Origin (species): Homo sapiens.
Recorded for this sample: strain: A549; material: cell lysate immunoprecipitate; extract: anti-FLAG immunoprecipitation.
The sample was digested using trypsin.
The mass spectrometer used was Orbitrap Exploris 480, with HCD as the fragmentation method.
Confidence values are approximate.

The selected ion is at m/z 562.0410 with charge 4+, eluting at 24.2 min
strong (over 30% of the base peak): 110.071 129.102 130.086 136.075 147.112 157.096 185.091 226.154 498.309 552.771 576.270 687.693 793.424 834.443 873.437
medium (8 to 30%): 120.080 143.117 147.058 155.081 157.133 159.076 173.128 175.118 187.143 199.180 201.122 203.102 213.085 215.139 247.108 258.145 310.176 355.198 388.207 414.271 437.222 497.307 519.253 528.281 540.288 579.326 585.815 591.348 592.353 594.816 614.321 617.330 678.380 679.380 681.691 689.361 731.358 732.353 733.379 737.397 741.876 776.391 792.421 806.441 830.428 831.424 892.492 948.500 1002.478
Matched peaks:
  157.096 a2
  873.437 y8
  185.091 b2
  576.270 y5
  687.693 y19+++
  175.118 y1
  776.391 y7
  579.326 internal PERPV
  437.222 y8++
  831.424 y16-NH3++
  1002.478 y9
  689.361 y6
  614.321 y11++
  355.198 internal PKE
  741.876 y14++
  258.145 internal SLG
  519.253 y4
Top candidate: SPPERPVPGTPKEPSLGEQSR
How sure: 0.99
Close rivals: none
PTMs: none
Molecular formula: C96H157N29O33
Error: -6.7 ppm
Intensity explained: 33%
Backbone bonds with an ion: 10 of 20
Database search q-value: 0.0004
Protein: Microtubule cross-linking factor 1 (MTCL1, Q9Y4B5)
Protein's organism: Homo sapiens
Precursor neutral mass: 2244.135 Da